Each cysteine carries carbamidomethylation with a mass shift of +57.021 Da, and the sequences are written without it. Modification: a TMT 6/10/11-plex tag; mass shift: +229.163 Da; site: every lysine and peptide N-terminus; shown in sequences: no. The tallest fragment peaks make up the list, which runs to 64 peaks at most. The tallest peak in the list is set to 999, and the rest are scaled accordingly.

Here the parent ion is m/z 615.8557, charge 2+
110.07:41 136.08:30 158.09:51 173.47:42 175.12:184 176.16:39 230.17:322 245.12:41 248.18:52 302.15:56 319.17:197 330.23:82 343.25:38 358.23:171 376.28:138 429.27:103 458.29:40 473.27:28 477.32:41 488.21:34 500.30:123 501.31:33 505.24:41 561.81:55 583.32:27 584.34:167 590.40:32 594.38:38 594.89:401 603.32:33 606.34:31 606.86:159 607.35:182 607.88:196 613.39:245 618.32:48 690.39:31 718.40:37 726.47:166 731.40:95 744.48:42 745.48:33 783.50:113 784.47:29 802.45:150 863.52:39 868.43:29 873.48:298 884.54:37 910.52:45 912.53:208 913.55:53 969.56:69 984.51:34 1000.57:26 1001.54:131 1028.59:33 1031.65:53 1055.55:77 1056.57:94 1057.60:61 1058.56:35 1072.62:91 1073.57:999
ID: QAALLGEGSR (0.99)
Mods: only the fixed ones
Share of listed intensity explained: 48%
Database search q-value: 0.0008
Organism: Chlamydomonas reinhardtii
Peak assignments: y1-NH3 158.09, y1 175.12, tag ion 230.17, y2-NH3 245.12, y3-NH3 302.15, y3 319.17, a1 330.23, b1 358.23, b2 429.27, y5-NH3 488.21, b3 500.30, y5 505.24, p-H2O(2+) 606.86, p-NH3(2+) 607.35, b4 613.39, y6 618.32, b5 726.47, y7 731.40, b6 783.50, y8 802.45, y9 873.48, a7 884.54, b7 912.53, b8 969.56

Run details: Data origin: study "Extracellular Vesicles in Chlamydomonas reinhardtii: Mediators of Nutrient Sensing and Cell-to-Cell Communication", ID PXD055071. The sample derives from Chlamydomonas reinhardtii. Conditions of this sample: material: extracellular vesicles from culture medium. The enzyme used for digestion was trypsin. The instrument was Orbitrap Fusion, and the fragmentation method was HCD.